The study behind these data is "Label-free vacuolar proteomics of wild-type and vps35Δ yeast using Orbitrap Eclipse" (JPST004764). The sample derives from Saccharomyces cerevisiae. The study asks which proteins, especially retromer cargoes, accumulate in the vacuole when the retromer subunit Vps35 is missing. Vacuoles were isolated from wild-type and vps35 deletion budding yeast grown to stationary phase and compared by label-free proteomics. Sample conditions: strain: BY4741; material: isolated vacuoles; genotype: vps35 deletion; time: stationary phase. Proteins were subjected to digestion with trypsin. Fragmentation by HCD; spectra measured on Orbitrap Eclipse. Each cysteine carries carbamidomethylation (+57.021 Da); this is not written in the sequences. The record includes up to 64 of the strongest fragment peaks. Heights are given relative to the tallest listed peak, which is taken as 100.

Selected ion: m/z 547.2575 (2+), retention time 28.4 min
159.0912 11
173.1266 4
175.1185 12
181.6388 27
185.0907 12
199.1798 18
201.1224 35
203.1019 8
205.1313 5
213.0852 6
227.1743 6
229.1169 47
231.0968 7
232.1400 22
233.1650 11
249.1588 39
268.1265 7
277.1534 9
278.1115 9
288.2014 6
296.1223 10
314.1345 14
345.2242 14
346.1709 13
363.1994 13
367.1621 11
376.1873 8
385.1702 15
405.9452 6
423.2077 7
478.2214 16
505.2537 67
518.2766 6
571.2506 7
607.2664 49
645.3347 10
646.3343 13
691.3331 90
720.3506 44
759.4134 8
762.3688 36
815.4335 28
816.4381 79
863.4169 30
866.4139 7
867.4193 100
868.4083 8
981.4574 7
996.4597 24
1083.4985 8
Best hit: ETTAWCIGR
Estimated probability: 0.99
PTMs: only the fixed ones; Chemical formula: C46H72N14O15S; Theoretical neutral mass: 1092.5022 Da; Error: -1.6 ppm; Share of listed intensity explained: 34%; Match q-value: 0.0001; From protein: Importin subunit beta-1 (KAP95, Q06142); Organism: Saccharomyces cerevisiae; Neutral mass: 1092.500 Da
Matched peaks: 691.3331 -> y5, 505.2537 -> y4, 762.3688 -> y6, 863.4169 -> y7, 232.1400 -> y2, 385.1702 -> b4-H2O, 345.2242 -> y3, 314.1345 -> b3-H2O, 346.1709 -> y5++, 175.1185 -> y1, 159.0912 -> Imm-W, 203.1019 -> a2, 231.0968 -> b2, 423.2077 -> y7-H2O++, 571.2506 -> b5-H2O, 213.0852 -> b2-H2O